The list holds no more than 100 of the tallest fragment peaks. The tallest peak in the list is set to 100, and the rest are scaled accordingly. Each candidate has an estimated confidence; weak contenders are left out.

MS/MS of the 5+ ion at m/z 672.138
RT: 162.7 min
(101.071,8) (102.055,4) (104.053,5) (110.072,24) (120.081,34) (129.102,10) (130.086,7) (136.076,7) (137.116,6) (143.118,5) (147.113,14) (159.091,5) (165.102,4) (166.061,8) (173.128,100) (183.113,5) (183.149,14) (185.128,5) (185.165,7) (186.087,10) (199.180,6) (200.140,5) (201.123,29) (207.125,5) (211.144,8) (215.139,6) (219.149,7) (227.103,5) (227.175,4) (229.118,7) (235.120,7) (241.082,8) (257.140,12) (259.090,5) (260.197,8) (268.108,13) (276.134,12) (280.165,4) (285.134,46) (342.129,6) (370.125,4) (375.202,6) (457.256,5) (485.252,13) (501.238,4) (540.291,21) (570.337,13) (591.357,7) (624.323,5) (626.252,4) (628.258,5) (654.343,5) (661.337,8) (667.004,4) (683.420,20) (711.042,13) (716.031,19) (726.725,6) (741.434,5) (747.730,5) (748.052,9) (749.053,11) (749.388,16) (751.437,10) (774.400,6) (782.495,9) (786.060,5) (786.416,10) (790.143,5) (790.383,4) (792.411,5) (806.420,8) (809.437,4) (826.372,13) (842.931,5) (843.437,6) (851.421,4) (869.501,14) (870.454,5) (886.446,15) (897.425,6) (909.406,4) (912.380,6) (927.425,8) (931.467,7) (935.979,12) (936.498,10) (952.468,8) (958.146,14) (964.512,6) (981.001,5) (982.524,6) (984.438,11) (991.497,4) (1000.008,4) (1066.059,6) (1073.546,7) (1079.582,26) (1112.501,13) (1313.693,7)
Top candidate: SLFHPEDTGQVFQVSHSFPHPLYDMSLLK (very high, 99%)
Mods: none | Calculated monoisotopic mass: 3355.6336 Da | Explained intensity: 68% | Backbone bonds with an ion: 18 of 28 | Observed mass: 3355.654 Da
Explained peaks:
mz,ion
173.128,a2+
285.134,internal-FH
120.081,immonium F
201.123,b2+
1079.582,y9+
110.072,immonium H
540.291,y9++
716.031,y18+++
749.388,y19+++ iso1
886.446,y15++
147.113,y1+
958.146,y25+++
183.149,internal-PL-CO
1112.501,b10+
826.372,b7+
485.252,b4+
276.134,internal-FQ
935.979,y16++
257.140,internal-FH-CO
984.438,b9+
749.053,y19+++
129.102,y1-H2O+
186.087,internal-GQ
101.071,immonium Q
211.144,internal-PL
927.425,b8+
260.197,y2+
1313.693,y11+
1073.546,y18++
591.357,y5+
130.086,y1-NH3+
136.076,immonium Y
235.120,internal-HP
199.180,internal-LL-CO
375.202,internal-QVF
342.129,internal-PED
964.512,y8-H2O+
774.400,y13++
982.524,y8+
843.437,y14++ iso1
104.053,immonium M
183.113,b2-H2O+
842.931,y14++
227.103,internal-PE
628.258,internal-PEDTGQ
624.323,y16+++
207.125,internal-HP-CO
457.256,a4+
227.175,internal-LL
1000.008,y17++
102.055,immonium E
991.497,y17-NH3++
667.004,y17+++
909.406,b8-H2O+

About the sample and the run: Biological source: Homo sapiens. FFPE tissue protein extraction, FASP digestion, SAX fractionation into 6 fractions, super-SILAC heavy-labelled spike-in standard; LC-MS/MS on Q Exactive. Experimental condition: material: prostate tissue, FFPE radical prostatectomy; extract: whole cell protein extract, FASP digest; method: super-SILAC spike-in, SAX fractionation, Q Exactive. Fragmentation technique: HCD.